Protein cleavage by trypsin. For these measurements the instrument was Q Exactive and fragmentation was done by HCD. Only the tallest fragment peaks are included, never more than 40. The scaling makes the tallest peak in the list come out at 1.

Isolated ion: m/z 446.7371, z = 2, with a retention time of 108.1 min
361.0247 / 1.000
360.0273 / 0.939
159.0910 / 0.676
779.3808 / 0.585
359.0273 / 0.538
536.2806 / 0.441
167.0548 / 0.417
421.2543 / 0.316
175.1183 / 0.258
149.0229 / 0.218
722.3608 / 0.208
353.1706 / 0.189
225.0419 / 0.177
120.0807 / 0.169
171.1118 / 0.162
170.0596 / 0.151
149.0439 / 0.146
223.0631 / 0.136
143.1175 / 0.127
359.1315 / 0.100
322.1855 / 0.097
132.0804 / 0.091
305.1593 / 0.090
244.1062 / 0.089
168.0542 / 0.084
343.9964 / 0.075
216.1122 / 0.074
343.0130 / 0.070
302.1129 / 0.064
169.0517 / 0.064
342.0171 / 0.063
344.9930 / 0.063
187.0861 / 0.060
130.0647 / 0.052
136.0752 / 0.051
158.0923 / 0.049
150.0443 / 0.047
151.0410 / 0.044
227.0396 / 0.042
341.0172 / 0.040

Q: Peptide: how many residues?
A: 7 residues in total.

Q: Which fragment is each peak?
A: 175.12: y1 | 322.19: y2 | 421.25: y3 | 536.28: y4 | 722.36: y5 | 779.38: y6 | 171.11: b2 | 158.09: y1-NH3 | 305.16: y2-NH3 | 353.17: y5-NH3²⁺ | 143.12: a2 | 216.11: internal-GW-CO | 244.11: internal-GW | 302.11: internal-WN(deam) | 359.13: internal-GWN(deam) | 120.08: imm(F) | 159.09: imm(W)

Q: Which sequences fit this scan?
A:
1) LGWN(deam)VFR | 99%

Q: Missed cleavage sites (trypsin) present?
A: Missed cleavages: none.

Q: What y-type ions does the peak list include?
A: y1, y2, y3, y4, y5 and y6.